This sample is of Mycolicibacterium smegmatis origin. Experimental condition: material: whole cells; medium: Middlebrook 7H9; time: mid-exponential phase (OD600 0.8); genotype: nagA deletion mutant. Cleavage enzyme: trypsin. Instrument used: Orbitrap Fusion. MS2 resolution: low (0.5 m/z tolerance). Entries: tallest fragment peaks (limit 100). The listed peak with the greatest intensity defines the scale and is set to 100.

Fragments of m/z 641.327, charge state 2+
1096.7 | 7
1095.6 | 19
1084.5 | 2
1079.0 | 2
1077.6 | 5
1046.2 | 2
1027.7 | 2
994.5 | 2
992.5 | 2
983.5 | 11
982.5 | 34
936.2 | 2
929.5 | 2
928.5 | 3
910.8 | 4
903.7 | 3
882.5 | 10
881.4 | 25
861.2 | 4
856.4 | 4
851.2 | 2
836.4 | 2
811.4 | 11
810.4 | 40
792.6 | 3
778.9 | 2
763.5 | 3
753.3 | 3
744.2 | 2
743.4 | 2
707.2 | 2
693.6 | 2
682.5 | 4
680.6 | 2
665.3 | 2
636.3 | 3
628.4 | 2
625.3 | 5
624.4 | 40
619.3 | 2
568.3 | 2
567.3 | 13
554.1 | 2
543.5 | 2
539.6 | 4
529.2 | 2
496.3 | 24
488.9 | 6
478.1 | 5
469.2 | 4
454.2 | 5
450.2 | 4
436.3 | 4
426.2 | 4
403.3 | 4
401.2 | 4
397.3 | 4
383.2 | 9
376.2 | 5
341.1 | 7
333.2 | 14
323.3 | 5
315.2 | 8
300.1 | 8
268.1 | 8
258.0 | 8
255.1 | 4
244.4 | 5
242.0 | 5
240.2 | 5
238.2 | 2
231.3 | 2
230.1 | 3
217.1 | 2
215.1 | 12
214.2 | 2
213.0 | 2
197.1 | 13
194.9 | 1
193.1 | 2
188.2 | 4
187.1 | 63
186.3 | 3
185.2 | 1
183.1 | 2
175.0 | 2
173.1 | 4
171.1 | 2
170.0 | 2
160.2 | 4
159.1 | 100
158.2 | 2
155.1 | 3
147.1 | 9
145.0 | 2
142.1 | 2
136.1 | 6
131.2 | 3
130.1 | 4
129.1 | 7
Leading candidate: SVLTAWGAYGEK
Est. probability: 0.99
Modifications: none
Elemental formula: C59H88N14O18
Intensity explained: 52%
From protein: thioredoxin-dependent peroxiredoxin (MSMEG_4753, A0R1H3)
Residues: 101-112
Taxon: Mycolicibacterium smegmatis
Order not fixed by the main ion series: S1-V2, G10-E11
Ions assigned: 129.1 [y1-18] | 136.1 [immonium Y] | 147.1 [y1] | 187.1 [b2] | 300.1 [b3] | 315.2 [y3-18] | 333.2 [y3] | 383.2 [b4-18] | 401.2 [b4] | 454.2 [b5-18] | 496.3 [y4] | 567.3 [y5] | 568.3 [y5 iso1] | 624.4 [y6] | 625.3 [y6 iso1] | 810.4 [y7] | 811.4 [y7 iso1] | 881.4 [y8] | 882.5 [y8 iso1] | 982.5 [y9] | 983.5 [y9 iso1] | 1077.6 [y10-18] | 1095.6 [y10] | 1096.7 [y10 iso1]